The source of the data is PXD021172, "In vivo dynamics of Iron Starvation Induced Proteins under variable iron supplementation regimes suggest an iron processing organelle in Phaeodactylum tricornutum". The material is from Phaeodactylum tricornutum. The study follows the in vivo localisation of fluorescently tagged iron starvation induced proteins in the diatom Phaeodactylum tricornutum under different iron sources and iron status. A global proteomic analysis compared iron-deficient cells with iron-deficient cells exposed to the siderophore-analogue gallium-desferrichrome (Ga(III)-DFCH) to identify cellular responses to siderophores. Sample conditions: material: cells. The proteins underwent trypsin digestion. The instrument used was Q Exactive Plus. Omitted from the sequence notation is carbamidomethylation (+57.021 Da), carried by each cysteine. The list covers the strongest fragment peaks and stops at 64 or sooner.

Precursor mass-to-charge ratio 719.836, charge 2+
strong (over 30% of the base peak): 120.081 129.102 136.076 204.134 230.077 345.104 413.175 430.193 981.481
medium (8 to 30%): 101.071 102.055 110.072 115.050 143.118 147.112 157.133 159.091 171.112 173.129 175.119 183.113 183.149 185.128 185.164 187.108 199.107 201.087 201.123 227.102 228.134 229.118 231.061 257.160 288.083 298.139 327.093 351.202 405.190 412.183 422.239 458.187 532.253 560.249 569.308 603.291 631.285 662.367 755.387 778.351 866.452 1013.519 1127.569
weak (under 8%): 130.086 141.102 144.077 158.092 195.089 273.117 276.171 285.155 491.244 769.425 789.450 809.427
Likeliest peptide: no reliable match
Neutral mass: 1437.657 Da